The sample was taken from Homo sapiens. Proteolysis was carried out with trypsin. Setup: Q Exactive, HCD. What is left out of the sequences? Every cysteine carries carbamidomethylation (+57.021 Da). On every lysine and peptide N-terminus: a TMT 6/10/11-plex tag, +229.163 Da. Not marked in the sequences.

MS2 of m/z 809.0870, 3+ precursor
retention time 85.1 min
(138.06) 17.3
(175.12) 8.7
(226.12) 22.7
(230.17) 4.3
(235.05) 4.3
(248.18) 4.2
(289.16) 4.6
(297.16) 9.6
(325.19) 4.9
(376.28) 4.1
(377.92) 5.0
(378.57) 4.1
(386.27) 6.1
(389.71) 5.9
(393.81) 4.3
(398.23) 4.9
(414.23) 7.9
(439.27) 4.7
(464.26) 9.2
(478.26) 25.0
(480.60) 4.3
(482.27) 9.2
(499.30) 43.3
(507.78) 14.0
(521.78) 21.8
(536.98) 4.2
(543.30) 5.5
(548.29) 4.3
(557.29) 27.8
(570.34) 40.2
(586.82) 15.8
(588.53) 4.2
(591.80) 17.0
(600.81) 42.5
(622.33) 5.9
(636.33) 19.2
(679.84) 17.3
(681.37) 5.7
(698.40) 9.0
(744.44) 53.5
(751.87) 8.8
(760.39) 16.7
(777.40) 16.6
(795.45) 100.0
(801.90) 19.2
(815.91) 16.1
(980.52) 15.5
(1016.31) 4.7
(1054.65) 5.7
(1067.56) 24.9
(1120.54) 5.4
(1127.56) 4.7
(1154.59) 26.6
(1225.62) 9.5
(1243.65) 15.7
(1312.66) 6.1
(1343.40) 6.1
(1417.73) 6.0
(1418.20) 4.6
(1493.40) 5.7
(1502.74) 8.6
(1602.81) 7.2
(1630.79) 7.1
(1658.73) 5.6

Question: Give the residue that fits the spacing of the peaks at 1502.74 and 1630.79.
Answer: That is a gap of 128.05, so it matches glutamine (Q) (residue mass 128.06).

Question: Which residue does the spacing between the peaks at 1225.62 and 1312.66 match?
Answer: Peak-to-peak difference 87.04; matches serine (S), residue mass 87.03.

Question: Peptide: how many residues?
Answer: A total of 21 residues.

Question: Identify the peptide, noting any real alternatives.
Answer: RPSQEQSASASSGQPQAPLNR (confident, 99%)

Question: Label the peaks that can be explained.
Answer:
y1+: 175.12
y2+: 289.16
y4+: 499.30
y5+: 570.34
y6+: 698.40
y7+: 795.45
y7++: 398.23
y9+: 980.52
y10+: 1067.56
y11+: 1154.59
y12+: 1225.62
y13+: 1312.66
b1+: 386.27
b5++: 414.23
b6++: 478.26
b7++: 521.78
b8++: 557.29
b9++: 600.81
b10++: 636.33
b11++: 679.84
b13+: 1502.74
b13++: 751.87
b14+: 1630.79
b14++: 815.91
y4-NH3+: 482.27
y6-NH3+: 681.37
y7-NH3++: 389.71
b8-H2O++: 548.29
b9-H2O++: 591.80
a14+: 1602.81
int QP: 226.12
int PQA: 297.16
int PLN: 325.19
whole tag: 230.17

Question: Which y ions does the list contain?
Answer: y1, y2, y4, y5, y6, y7, y9, y10, y11, y12 and y13.

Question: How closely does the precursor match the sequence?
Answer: The m/z should be 809.0842 in theory, so the error is +3.4 ppm.

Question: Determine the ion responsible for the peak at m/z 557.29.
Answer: m/z 557.29 is labelled b8++, which refers to the first 8 residues (RPSQEQSA), charge 2+.

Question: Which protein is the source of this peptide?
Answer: FK506-binding protein 15 (FKBP15, Q5T1M5), residues 954 to 974.